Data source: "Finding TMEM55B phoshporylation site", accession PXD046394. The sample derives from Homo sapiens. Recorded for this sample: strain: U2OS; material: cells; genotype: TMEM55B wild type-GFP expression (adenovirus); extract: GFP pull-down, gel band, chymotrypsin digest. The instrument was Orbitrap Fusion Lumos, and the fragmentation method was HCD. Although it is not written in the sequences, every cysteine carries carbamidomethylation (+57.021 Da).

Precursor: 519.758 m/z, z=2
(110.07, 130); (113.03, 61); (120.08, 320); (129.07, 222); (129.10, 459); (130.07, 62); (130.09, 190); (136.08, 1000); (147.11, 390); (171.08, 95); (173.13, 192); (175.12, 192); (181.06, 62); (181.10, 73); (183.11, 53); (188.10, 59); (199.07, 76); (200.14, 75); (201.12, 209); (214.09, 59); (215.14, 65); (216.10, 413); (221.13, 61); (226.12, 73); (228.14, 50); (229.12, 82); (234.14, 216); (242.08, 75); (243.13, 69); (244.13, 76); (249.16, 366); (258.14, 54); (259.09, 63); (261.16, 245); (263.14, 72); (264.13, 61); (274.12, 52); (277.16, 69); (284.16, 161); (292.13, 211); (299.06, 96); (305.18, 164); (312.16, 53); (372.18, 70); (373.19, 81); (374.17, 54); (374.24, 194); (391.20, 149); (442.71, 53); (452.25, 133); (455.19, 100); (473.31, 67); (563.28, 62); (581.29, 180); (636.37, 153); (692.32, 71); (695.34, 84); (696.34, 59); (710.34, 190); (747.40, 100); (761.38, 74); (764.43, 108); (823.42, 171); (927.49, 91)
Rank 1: TNLEEFASK (99%)
Chemical formula: C45H71N11O17
Matched intensity: 35%
Cleavages seen: 7 of 8
Protein match: Vacuolar-sorting protein SNF8 (SNF8, Q96H20)
Position in protein: 45-53
Taxon: Homo sapiens
Measured neutral mass: 1037.501 Da
Stretches of unproven order: T1-N2
Assignments: F immonium (120.08), y1-H2O (129.10), y1-NH3 (130.09), y1 (147.11), a2 (188.10), b2-NH3 (199.07), b2 (216.10), y2 (234.14), y3 (305.18), b3-NH3 (312.16), LEE internal (372.18), y4 (452.25), y5-H2O (563.28), y5 (581.29), y6 (710.34), y7 (823.42)